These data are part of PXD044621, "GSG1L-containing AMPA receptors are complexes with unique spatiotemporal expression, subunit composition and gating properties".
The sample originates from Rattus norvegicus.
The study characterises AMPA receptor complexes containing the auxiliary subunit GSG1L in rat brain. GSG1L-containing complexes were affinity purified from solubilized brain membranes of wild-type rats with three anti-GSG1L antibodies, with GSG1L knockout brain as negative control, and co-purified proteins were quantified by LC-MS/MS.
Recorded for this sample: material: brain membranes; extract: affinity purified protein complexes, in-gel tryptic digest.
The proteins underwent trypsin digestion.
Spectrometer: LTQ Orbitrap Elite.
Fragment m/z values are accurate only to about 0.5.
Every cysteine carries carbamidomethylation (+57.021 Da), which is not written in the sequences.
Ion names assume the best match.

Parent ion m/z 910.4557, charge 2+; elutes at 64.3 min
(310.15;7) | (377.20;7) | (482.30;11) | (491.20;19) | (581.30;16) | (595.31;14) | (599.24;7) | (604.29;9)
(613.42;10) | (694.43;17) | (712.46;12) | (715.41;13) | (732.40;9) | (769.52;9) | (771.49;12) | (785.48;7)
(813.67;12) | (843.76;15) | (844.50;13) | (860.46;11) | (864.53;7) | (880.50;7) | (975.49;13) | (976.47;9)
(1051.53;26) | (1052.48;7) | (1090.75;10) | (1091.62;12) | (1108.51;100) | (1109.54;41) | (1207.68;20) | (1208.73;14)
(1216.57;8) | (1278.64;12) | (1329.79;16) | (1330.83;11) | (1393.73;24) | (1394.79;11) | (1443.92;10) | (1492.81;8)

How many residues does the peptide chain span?
17 residues.

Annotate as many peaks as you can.
  377.20 y3+ +KDD
  491.20 y4+ +N
  732.40 y6+ +QI
  1051.53 y9+ +FGD
  1108.51 y10+ +G
  1207.68 y11+ +V
  1278.64 y12+ +A
  1393.73 y13+ +D
  1492.81 y14+ +V
  613.42 b6+
  712.46 b7+ +V
  769.52 b8+ +G
  1216.57 b12+
  1329.79 b13+ +I
  1443.92 b14+ +N
  715.41 y6-NH3+
  310.15 b3-H2O+
  694.43 b7-H2O+
  595.31 b6-H2O+ or y11-H2O++
  604.29 y5+ or y11++
  1052.48 y9+ iso1
  1109.54 y10+ iso1
  1208.73 y11+ iso1
  1330.83 b13+ iso1
  1394.79 y13+ iso1

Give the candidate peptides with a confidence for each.
LTIVDAVGFGDQINKDD 99%

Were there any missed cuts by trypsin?
Yes; the enzyme missed 1, after K15.